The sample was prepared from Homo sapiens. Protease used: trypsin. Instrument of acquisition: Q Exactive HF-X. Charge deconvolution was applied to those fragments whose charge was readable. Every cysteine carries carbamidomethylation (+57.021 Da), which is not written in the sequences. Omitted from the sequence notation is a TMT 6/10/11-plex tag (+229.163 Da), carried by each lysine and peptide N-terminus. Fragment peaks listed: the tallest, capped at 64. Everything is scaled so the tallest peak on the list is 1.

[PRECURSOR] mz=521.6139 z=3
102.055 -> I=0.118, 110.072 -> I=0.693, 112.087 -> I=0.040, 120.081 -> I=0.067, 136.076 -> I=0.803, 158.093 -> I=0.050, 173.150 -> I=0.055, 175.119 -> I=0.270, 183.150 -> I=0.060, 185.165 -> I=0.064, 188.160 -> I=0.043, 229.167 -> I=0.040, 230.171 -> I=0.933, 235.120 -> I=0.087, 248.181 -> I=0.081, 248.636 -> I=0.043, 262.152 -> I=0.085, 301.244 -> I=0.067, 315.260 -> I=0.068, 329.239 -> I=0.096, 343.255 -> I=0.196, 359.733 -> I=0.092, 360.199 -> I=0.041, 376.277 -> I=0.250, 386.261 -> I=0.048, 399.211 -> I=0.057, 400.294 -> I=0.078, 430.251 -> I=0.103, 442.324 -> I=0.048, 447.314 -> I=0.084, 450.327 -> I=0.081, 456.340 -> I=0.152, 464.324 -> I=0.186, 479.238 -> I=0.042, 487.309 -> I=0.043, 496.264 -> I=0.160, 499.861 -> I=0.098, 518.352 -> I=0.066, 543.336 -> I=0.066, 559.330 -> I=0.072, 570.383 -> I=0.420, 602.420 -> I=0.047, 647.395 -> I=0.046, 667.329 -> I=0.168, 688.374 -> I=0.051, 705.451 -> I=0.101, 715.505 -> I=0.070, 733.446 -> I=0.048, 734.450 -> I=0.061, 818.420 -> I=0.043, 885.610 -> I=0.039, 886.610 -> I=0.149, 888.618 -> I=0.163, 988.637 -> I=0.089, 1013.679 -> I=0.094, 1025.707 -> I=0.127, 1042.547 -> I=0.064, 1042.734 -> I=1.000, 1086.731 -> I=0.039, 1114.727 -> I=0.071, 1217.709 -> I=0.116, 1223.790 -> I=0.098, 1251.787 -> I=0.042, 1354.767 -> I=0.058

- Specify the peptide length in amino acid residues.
  Residue count: 11.

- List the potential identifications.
  LINYYGNPHSR (0.99)

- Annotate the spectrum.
  y1 +R (175.12) | y2 +S (262.15) | y3 +H (399.21) | y4 +P (496.26) | y4 2+ (248.64) | y6 +GN (667.33) | b1 +L (343.26) | b2 +I (456.34) | b3 +N (570.38) | b4 +Y (733.45) | y1-NH3 (158.09) | y4-NH3 (479.24) | a1 (315.26) | a4 (705.45) | immonium H (110.07) | immonium R-NH3 (112.09) | immonium Y (136.08) | tag ion (230.17)